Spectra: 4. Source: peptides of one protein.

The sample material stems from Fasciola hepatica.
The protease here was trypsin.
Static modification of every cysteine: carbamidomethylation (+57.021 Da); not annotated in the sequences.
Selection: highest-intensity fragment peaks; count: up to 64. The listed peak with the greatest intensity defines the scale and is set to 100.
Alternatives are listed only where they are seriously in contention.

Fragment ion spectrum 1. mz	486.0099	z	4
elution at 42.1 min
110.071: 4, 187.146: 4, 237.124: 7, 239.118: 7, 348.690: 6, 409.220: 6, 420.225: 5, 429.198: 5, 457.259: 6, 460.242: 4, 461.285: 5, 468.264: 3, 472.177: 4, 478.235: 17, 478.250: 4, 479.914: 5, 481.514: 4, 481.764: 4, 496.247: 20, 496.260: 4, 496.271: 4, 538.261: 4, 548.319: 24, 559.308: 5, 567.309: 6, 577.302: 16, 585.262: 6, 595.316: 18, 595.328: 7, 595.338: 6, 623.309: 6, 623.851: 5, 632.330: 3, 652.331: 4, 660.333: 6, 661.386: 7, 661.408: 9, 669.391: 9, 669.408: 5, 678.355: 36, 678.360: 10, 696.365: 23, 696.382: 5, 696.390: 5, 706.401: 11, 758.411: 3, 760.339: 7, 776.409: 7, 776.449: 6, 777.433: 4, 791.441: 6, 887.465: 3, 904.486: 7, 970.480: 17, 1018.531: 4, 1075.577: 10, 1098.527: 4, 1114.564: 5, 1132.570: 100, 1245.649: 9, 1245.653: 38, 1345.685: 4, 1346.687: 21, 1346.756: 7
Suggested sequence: HTLGSVTLGGNQDISTGRK
Est. probability: 99%
Explained peaks:
y4: 461.285
y5: 548.319
y6: 661.408
y8: 904.486
y9: 1018.531
y11: 1132.570
y12: 1245.653
y13: 1346.687
b2: 239.118
b4: 409.220
b5: 496.247
b6: 595.316
b7: 696.365
b7^2+: 348.690
y7-H2O: 758.411
y8-NH3: 887.465
y11-H2O: 1114.564
b5-H2O: 478.235
b6-H2O: 577.302
b7-H2O: 678.355
b8-H2O: 791.441
prec-H2O^4+: 481.514
imm. H: 110.071
prec-H2O^4+ isotope: 481.764

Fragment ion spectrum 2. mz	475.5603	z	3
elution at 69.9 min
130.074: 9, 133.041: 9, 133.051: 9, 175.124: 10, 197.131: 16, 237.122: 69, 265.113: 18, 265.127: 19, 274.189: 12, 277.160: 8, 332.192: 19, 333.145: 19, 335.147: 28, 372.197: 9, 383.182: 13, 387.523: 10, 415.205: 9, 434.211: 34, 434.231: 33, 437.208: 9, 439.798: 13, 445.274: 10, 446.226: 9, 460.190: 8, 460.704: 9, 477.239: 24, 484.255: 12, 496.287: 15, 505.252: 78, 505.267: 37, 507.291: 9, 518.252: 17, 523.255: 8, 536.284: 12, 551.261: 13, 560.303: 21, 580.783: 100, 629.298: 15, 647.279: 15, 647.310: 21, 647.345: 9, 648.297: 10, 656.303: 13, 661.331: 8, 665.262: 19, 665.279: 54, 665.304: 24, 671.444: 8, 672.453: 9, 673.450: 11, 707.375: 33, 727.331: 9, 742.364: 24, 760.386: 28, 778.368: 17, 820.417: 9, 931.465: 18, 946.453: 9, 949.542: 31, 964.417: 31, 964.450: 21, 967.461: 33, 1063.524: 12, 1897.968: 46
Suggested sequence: TYPVGELCAVCR
Est. probability: 99%
Explained peaks:
y2: 335.147
y3: 434.211
y4: 505.252
y5: 665.279
y5^2+: 333.145
y6: 778.368
y8: 964.450
y10^2+: 580.783
y10^3+: 387.523
b5: 518.252
b6: 647.310
b7: 760.386
y9-H2O^2+: 523.255
b6-H2O: 629.298
b7-H2O: 742.364
a2: 237.122
int(PVGELC): 656.303
imm. C(cam): 133.041

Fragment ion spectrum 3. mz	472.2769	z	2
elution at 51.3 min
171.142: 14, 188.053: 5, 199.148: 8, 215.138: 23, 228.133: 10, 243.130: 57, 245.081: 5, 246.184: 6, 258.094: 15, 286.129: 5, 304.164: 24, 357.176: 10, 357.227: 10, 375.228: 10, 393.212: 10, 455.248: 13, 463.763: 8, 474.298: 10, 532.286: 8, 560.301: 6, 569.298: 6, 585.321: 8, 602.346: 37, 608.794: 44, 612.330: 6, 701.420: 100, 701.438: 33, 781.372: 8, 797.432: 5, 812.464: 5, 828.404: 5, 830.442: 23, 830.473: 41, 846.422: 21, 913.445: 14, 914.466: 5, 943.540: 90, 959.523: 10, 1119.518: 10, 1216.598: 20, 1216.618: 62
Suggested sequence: LEVQVEVK
Est. probability: 99%
Explained peaks:
y2: 246.184
y3: 375.228
y4: 474.298
y5: 602.346
y6: 701.420
y7: 830.473
b2: 243.130
b7: 797.432
y5-NH3: 585.321
y7-H2O: 812.464
a2: 215.138
prec-NH3^2+: 463.763

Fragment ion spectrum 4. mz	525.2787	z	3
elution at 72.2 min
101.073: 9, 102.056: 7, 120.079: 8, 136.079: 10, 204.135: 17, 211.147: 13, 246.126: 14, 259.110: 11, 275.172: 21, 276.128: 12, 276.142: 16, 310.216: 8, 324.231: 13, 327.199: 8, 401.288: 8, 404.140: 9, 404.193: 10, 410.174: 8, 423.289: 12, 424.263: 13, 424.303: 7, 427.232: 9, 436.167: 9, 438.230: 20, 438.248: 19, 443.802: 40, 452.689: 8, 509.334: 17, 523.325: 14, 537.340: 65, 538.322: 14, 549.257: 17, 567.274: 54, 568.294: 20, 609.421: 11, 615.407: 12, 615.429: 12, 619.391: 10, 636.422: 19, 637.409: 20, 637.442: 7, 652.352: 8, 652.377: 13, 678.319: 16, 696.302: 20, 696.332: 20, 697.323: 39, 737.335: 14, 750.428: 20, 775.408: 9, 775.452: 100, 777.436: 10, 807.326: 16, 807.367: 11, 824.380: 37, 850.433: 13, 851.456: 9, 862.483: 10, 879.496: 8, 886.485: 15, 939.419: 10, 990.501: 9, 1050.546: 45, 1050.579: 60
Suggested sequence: LPLVNVNQEEYAGK
Est. probability: 99%
Explained peaks:
y2: 204.135
y3: 275.172
y4: 438.230
y5: 567.274
y6: 696.332
y7: 824.380
b2: 211.147
b3: 324.231
b4: 423.289
b5: 537.340
y5-H2O: 549.257
y6-H2O: 678.319
y7-NH3: 807.367
b6-NH3: 619.391
int(VNVN): 427.232
int(PLVNV): 523.325
imm. E: 102.056
imm. Y: 136.079

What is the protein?
Synaptotagmin-2 (D915_002985, A0A2H1CL77).

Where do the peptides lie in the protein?
LPLVNVNQEEYAGK (205-218), LEVQVEVK (276-283), TYPVGELCAVCR (315-326), HTLGSVTLGGNQDISTGRK (337-355).

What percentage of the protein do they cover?
53 out of 383 residues (14%).